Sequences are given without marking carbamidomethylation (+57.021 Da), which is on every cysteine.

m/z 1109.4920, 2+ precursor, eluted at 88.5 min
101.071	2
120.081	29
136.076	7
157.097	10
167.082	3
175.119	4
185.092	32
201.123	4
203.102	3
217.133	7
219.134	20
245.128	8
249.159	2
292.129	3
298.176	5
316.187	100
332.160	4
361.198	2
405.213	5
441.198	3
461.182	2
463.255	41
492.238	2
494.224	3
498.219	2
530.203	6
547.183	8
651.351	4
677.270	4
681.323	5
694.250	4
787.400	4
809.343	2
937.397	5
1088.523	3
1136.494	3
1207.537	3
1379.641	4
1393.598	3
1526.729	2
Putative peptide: QWYSFLGEAAQGAWDM[Oxidation]WR
Match probability: 75%
Other possibilities: QWYSFLGEAAQGAW[Oxidation]DMWR 10%
The fragments leave the site open.
Protein: Serum amyloid A protein (SAA1, P19707)
Position in protein: 19-36
Organism: Felis catus
Observed mass: 2216.969 Da
Fragment ions for the leading candidate: y(1) 175.119, y(2) 361.198, y(5) 809.343, y(7) 937.397, y(9) 1136.494, y(10) 1207.537, y(12) 1393.598, b(3)-17 461.182, a(1) 101.071, immonium F 120.081, immonium Y 136.076

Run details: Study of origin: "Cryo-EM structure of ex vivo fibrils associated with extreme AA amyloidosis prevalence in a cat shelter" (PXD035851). The sample was taken from Felis catus. Conditions of this sample: strain: domestic short hair; material: kidney; health: AA amyloidosis with renal failure; setting: animal shelter. The peptides result from digestion with trypsin. MS/MS on Q Exactive, fragmentation by HCD.